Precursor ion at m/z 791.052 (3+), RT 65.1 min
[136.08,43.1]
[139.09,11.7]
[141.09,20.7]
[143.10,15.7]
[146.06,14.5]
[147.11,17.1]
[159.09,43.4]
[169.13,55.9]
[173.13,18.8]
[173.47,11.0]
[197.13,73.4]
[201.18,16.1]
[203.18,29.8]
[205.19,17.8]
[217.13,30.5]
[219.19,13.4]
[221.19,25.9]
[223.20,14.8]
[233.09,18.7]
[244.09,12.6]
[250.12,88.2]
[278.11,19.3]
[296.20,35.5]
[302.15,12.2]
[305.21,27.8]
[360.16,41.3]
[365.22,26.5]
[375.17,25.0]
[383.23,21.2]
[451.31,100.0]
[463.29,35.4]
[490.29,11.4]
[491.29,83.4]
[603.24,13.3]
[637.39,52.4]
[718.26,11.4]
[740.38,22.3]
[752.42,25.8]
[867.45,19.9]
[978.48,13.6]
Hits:
1. NYPVVSIEDPFDQDDWK[iTRAQ8plex]: 0.90
Modifications: an iTRAQ 8-plex tag on K17 | Elemental formula: C101[13C]7H155N24[15N]O35 | Theoretical neutral mass: 2370.1323 Da
Assignments:
- y1 +K[iTRAQ8plex], 451.31
- y2 +W, 637.39
- y3 +D, 752.42
- y4 +D, 867.45
- b2 +NY, 278.11
- b3 +P, 375.17
- y5-NH3, 978.48
- a2, 250.12
- int. PVV, 296.20
- int. DPF, 360.16
- int. PVVS, 383.23
- int. PFDQDD, 718.26
- imm(Y), 136.08
- imm(W), 159.09

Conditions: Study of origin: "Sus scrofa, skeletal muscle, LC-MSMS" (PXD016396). The biological material was derived from Sus scrofa domesticus. The sample: run type: fraction series; strain: Duroc x Landrace x Large White crossbred; material: longissimus dorsi skeletal muscle; multiplexed diets: control (1.31% lysine), lysine deficiency (0.83% lysine), lysine rescue, pooled reference; fraction: 8. Enzymatic digestion was performed using trypsin. The peptide ions were fragmented by HCD; the mass spectrometer was Orbitrap Fusion.